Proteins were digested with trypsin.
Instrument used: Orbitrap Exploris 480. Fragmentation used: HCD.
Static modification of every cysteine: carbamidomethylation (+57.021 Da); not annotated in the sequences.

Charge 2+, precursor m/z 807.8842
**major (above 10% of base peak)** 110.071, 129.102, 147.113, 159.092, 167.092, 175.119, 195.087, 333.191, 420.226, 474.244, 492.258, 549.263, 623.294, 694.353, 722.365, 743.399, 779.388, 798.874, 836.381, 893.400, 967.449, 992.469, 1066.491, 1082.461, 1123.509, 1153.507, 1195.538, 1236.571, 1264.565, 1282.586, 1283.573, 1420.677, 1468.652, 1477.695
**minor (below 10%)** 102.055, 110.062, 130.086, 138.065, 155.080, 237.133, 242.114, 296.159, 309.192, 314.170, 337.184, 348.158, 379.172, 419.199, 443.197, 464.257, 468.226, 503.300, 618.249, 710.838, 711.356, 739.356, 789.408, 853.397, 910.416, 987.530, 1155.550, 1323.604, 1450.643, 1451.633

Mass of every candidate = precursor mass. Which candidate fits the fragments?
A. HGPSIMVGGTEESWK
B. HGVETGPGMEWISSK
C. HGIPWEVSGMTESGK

It's A: HGPSIMVGGTEESWK.

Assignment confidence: 0.99
Fragment ions:
- imm(E), 102.055
- imm(H), 110.071
- y1-H2O+, 129.102
- y1-NH3+, 130.086
- y1+, 147.113
- int. GP, 155.080
- imm(W), 159.092
- a2+, 167.092
- b2+, 195.087
- int. GPS, 242.114
- y2+, 333.191
- b4+, 379.172
- y3+, 420.226
- b5-H2O+, 474.244
- b5+, 492.258
- y4+, 549.263
- b6+, 623.294
- y13++, 710.838
- b7+, 722.365
- y14++, 739.356
- b8+, 779.388
- prec-H2O++, 798.874
- y7+, 836.381
- y8+, 893.400
- y9+, 992.469
- b11+, 1066.491
- y10+, 1123.509
- b12+, 1195.538
- y11+, 1236.571
- b13-H2O+, 1264.565
- b13+, 1282.586
- y12+, 1323.604
- y13+, 1420.677
- b14-H2O+, 1450.643
- b14+, 1468.652
- y14+, 1477.695